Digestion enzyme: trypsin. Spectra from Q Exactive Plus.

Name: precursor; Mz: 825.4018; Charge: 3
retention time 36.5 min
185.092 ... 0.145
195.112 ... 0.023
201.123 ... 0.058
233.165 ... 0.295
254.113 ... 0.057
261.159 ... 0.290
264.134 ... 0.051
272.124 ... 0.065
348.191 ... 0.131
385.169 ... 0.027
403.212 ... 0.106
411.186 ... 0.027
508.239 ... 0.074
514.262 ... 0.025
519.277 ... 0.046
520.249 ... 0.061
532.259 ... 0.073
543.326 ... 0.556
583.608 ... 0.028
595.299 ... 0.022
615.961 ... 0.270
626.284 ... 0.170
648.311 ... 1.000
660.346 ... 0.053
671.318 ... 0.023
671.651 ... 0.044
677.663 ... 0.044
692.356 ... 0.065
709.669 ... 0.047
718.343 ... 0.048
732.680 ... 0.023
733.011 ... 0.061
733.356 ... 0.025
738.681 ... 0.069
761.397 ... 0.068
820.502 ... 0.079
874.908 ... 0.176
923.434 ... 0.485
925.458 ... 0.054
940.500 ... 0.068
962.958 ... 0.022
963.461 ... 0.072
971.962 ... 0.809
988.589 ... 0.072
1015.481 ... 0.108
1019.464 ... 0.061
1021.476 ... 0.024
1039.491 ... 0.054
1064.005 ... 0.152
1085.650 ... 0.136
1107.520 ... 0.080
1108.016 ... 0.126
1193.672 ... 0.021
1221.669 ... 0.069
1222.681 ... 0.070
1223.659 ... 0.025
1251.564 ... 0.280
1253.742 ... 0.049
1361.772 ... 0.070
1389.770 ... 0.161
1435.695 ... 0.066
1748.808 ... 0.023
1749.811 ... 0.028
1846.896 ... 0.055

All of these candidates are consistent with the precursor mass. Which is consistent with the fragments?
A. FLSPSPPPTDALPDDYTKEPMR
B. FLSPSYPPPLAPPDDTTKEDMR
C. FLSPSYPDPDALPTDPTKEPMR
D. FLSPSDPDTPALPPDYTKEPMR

Candidate A. The number of matched b and y ions is 19 for A, 6 for B, 10 for C and 13 for D.

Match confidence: 99%
Fragment matches:
971.962 b18 2+
923.434 y16 2+
233.165 a2
261.159 b2
1251.564 y10
874.908 y15 2+
626.284 y10 2+
1064.005 y19 2+
185.092 int(SP)
348.191 b3
1108.016 y20 2+ iso1
1015.481 y18 2+
403.212 y3
1107.520 y20 2+
508.239 int(DYTK)
532.259 y4
963.461 b18-NH3 2+
738.681 y20 3+
761.397 y6
1435.695 b14
272.124 int(SPS)
520.249 y8 2+
201.123 int(LS)
254.113 int(SPS-H2O)
1039.491 b10
660.346 y5
718.343 y12 2+
709.669 y19 3+
1749.811 y15 iso1
411.186 int(PPTD)
385.169 int(PTDA)
514.262 b5-H2O
1021.476 y8-H2O
195.112 int(PP)
1748.808 y15
962.958 b18-H2O 2+